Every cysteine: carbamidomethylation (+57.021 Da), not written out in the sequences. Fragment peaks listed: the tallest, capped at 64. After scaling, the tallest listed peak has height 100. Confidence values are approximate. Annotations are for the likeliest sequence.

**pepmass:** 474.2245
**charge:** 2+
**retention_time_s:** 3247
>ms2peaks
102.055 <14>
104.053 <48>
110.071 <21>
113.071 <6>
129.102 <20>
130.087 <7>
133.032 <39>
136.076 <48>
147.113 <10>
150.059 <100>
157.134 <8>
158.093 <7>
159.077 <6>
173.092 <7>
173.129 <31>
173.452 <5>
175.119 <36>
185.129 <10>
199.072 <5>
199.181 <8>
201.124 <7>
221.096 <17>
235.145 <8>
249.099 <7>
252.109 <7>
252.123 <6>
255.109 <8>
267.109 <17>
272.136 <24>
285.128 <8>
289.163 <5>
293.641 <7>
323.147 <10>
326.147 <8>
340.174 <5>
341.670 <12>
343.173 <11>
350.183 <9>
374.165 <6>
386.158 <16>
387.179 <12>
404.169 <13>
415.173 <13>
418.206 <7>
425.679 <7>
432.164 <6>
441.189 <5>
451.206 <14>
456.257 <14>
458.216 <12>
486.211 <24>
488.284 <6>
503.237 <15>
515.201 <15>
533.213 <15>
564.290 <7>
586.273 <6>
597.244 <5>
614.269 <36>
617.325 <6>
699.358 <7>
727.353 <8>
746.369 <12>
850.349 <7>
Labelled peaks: 150.059 [y1 +M] | 221.096 [b2 +YG] | 415.173 [b4 +GH] | 486.211 [b5 +A] | 614.269 [b6 +Q] | 727.353 [b7 +L] | 597.244 [b6-NH3] | 387.179 [a4] | 458.216 [a5] | 586.273 [a6] | 699.358 [a7] | 252.109 [int(GGH)] | 323.147 [int(GGHA)] | 104.053 [imm M] | 110.071 [imm H] | 136.076 [imm Y]
Potential peptides:
* YGGHAQLAM, probability 0.99
Modified residues: none
Intensity explained: 41%
Bond coverage: 6 of 8
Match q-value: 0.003
Specificity: one end was not made by the enzyme
Stretches of unproven order: Y1-G2, G3-H4

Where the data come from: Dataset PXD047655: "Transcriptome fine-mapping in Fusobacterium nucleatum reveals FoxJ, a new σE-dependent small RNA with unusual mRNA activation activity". The sample material stems from Fusobacterium nucleatum subsp. nucleatum ATCC 23726. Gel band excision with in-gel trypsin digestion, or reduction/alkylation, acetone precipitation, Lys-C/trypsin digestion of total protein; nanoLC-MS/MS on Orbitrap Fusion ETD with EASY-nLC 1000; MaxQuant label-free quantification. Sample conditions: strain: ATCC 23726; material: cells; genome: NZ_CP028109.1. Proteins were digested with trypsin. Measured on Orbitrap Fusion (HCD).